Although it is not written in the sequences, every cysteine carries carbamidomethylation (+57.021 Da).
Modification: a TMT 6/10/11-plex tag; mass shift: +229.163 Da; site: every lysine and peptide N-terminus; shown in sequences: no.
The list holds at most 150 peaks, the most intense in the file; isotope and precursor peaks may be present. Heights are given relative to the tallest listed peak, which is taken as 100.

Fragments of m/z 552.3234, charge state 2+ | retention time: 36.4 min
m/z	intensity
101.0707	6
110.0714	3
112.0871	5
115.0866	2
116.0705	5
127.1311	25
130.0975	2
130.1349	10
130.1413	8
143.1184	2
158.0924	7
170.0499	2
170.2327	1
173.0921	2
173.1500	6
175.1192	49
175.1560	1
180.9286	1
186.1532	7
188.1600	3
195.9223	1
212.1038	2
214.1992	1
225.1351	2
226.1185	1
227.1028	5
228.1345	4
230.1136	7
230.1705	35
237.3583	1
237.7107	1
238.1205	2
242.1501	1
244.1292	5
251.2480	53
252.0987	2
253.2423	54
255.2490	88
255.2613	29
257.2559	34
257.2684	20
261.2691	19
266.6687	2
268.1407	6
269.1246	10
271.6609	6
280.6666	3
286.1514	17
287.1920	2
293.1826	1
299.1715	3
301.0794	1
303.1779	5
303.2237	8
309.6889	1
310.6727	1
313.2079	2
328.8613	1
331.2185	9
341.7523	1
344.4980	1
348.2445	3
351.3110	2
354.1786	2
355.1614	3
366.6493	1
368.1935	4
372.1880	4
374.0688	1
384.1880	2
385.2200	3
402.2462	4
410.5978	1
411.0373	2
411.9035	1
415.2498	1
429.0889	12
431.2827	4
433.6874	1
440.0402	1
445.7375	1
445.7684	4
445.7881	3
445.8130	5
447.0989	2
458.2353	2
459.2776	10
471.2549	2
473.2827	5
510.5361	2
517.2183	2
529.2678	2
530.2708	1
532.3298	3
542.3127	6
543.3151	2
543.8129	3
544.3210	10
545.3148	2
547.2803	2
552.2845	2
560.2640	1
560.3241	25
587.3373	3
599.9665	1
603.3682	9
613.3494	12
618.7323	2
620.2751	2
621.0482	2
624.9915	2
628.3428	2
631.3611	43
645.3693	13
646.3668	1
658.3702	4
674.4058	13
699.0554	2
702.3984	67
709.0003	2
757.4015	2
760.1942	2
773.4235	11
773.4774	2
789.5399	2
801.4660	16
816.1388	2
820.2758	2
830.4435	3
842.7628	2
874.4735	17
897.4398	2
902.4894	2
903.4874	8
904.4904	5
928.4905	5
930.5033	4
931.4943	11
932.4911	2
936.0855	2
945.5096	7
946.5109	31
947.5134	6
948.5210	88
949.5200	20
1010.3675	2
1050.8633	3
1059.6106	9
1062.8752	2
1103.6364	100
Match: TQTAAVQR
Confidence: 99%
Chemical formula: C43[13C]4H83N14[15N]O15
Calculated monoisotopic mass: 1102.6298 Da
Intensity explained: 43%
Bond coverage: 7 of 7
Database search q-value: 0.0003
Protein's organism: Cyprinodon variegatus
Stretches of unproven order: none
What each peak is:
| m/z | ion |
|---|---|
| 175.12 | y1 |
| 303.18 | y2 |
| 402.25 | y3 |
| 473.28 | y4 |
| 544.32 | y5 |
| 645.37 | y6 |
| 773.42 | y7 |
| 331.22 | b1 |
| 459.28 | b2 |
| 560.32 | b3 |
| 631.36 | b4 |
| 702.40 | b5 |
| 801.47 | b6 |
| 158.09 | y1-NH3 |
| 286.15 | y2-NH3 |
| 385.22 | y3-NH3 |
| 628.34 | y6-NH3 |
| 542.31 | b3-H2O |
| 613.35 | b4-H2O |
| 303.22 | a1 |
| 431.28 | a2 |
| 532.33 | a3 |
| 603.37 | a4 |
| 674.41 | a5 |
| 773.48 | a6 |
| 543.81 | prec-NH3²⁺ |
| 1103.64 | prec |
| 226.12 | int. TAA-H2O |
| 242.15 | int. AAV |
| 244.13 | int. TAA |
| 299.17 | int. AVQ |
| 372.19 | int. QTAA |
| 101.07 | immonium Q |
| 112.09 | immonium R-NH3 |
| 230.17 | cleaved tag |
| 127.13 | reporter ion |
| 130.13 | reporter ion |
| 130.14 | reporter ion |
| 543.32 | b3-H2O+i |
| 646.37 | y6+i |

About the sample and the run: Taxon: Cyprinodon variegatus. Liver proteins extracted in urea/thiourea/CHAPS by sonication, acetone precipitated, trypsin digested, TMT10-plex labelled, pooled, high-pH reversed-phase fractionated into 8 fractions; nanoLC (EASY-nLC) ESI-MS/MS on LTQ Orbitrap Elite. Sample details: run type: fraction series; material: liver; sex: male; TMT mix: 5 ethinyl estradiol 100 ng/L pools and 5 solvent control (DMSO) pools; time: 7 days exposure. The proteins were cleaved with trypsin. Measured on LTQ Orbitrap Elite.